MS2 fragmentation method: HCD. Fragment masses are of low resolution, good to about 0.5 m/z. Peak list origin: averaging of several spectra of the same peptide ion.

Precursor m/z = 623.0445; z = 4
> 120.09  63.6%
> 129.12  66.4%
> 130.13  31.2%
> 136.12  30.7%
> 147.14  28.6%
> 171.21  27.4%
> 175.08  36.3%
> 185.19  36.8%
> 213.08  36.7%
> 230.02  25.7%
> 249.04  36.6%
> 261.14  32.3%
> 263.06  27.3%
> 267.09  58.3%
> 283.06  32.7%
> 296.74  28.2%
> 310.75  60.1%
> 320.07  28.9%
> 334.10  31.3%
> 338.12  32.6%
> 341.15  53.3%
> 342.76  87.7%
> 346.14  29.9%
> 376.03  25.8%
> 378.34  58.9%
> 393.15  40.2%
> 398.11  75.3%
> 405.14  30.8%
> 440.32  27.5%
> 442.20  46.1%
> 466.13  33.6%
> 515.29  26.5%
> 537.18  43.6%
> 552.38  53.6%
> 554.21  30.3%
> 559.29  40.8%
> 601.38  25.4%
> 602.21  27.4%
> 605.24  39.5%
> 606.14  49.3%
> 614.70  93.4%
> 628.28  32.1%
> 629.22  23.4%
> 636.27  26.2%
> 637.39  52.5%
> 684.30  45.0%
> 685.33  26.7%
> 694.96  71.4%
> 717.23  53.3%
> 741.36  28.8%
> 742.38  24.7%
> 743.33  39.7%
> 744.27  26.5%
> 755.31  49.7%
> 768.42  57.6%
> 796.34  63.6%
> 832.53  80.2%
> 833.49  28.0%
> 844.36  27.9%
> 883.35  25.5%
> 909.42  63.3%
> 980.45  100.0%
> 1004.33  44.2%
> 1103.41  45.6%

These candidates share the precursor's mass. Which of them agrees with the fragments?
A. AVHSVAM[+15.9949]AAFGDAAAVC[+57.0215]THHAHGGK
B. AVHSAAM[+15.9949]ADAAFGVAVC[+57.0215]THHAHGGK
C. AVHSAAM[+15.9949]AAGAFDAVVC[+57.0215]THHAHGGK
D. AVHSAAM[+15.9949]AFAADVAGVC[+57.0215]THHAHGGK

C, i.e. AVHSAAM[+15.9949]AAGAFDAVVC[+57.0215]THHAHGGK. b and y ions matched to peaks: 12 for A, 19 for B, 25 for C and 18 for D.

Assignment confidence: 99%
Peak assignments: 147.14 (y_1+ +K), 261.14 (y_3+ +GG), 398.11 (y_4+ +H), 606.14 (y_6+ +HA), 743.33 (y_7+ +H), 844.36 (y_8+ +T), 1004.33 (y_9+ +C[+57.0215]), 1103.41 (y_10+ +V), 637.39 (y_12++ +AV), 694.96 (y_13++ +D), 768.42 (y_14++ +F), 832.53 (y_16++ +GA), 466.13 (b_5+), 537.18 (b_6+ +A), 684.30 (b_7+ +M[+15.9949]), 342.76 (b_7++), 755.31 (b_8+ +A), 378.34 (b_8++), 883.35 (b_10+ +AG), 442.20 (b_10++), 120.09 (immonium F)